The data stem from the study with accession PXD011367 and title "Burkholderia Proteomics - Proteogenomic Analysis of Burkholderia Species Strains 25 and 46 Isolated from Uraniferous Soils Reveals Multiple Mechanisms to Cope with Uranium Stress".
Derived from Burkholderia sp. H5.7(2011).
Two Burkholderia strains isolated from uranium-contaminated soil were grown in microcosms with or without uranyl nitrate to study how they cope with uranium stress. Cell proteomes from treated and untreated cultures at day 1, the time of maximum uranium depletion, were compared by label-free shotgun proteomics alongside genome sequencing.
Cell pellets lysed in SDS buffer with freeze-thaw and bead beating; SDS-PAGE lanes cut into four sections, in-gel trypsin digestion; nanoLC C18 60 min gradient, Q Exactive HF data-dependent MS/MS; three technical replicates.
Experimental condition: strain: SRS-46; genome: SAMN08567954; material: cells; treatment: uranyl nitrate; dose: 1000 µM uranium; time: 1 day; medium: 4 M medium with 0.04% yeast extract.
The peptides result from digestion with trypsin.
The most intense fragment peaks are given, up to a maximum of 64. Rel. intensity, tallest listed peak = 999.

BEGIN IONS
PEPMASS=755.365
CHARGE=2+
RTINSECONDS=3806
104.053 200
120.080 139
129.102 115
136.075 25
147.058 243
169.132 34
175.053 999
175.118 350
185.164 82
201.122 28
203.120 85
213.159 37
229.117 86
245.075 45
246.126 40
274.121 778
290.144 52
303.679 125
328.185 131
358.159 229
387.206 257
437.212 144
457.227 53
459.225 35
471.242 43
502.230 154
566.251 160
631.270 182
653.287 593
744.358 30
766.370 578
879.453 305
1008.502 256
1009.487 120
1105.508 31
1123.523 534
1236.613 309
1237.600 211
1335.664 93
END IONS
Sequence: (+43.01)-MVLDELISEFDR
Est. probability: 0.90
Modified residues: carbamylation on the N-terminus; Molecular formula: C65H104N16O23S; Monoisotopic mass: 1508.7181 Da; Backbone bonds with an ion: 11 of 11; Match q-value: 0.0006; Measured neutral mass: 1508.715 Da
Matched peaks: {"imm(M)": 104.053, "imm(F)": 120.080, "a1+": 147.058, "b1+": 175.053, "y1+": 175.118, "int. VL-CO": 185.164, "int. IS": 201.122, "int. VL": 213.159, "int. LD": 229.117, "int. DE": 245.075, "a2+": 246.126, "b2+": 274.121, "y2+": 290.144, "int. VLD": 328.185, "int. LDE": 358.159, "b3+": 387.206, "y3+": 437.212, "int. VLDE": 457.227, "int. LDEL": 471.242, "b4+": 502.230, "y4+": 566.251, "b5+": 631.270, "y5+": 653.287, "b6+": 744.358, "y6+": 766.370, "y7+": 879.453, "y8+": 1008.502, "y9-H2O+": 1105.508, "y9+": 1123.523, "y10+": 1236.613, "y11+": 1335.664}